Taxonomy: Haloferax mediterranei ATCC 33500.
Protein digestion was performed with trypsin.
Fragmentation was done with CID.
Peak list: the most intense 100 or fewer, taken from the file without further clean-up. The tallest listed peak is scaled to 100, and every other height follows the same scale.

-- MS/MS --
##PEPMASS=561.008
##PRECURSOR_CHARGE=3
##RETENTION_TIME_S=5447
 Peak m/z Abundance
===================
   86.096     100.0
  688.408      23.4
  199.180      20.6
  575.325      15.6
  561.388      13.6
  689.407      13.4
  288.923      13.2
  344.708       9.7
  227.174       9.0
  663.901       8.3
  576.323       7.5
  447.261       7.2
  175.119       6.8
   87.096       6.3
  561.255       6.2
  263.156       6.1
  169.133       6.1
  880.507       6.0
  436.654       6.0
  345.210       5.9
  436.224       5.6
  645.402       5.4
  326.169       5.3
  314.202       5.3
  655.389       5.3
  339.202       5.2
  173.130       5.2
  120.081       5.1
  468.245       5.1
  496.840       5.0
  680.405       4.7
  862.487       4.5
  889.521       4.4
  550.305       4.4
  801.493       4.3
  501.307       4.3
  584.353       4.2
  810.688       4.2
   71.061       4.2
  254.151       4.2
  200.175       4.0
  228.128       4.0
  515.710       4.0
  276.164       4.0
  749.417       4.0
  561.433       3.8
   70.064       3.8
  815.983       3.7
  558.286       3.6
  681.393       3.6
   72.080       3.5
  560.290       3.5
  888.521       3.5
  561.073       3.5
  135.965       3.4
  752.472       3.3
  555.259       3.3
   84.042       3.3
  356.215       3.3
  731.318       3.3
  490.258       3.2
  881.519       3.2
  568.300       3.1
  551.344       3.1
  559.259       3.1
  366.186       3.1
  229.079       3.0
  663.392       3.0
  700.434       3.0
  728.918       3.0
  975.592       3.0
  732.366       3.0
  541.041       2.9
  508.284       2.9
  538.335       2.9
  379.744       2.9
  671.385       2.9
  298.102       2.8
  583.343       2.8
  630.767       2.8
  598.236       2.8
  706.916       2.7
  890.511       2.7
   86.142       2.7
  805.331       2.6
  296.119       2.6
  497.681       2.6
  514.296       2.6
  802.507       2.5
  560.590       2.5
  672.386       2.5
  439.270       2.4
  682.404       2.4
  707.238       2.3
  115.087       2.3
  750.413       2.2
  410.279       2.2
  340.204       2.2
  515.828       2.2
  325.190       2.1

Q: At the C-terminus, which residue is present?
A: Arginine (R)

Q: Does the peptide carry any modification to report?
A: Yes, the following: carbamylation on K13.

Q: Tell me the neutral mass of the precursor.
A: Using (m/z − 1.00728) × 3, the mass is 1680.002 Da.

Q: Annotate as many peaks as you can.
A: [(175.119, "y1"), (276.164, "y2"), (447.261, "y3"), (575.325, "y4"), (688.408, "y5"), (344.708, "y5++"), (801.493, "y6"), (888.521, "y7"), (501.307, "y8++"), (663.392, "y12++"), (227.174, "b2"), (356.215, "b3"), (680.405, "b7"), (880.507, "b9"), (558.286, "y4-NH3"), (671.385, "y5-NH3"), (862.487, "b9-H2O"), (975.592, "b10-H2O"), (199.180, "a2"), (254.151, "internal PVG"), (326.169, "internal EPV"), (514.296, "internal IQK(carb)T"), (70.064, "imm P"), (72.080, "imm V"), (86.096, "imm L/I"), (345.210, "y5++ isotope"), (576.323, "y4 isotope"), (672.386, "y5-NH3 isotope"), (689.407, "y5 isotope")]

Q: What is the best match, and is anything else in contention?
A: ILEPVGALSIIQK(carb)TR - 90%

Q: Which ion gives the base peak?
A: Identity of m/z 86.096: imm L/I - the immonium ion of leucine or isoleucine.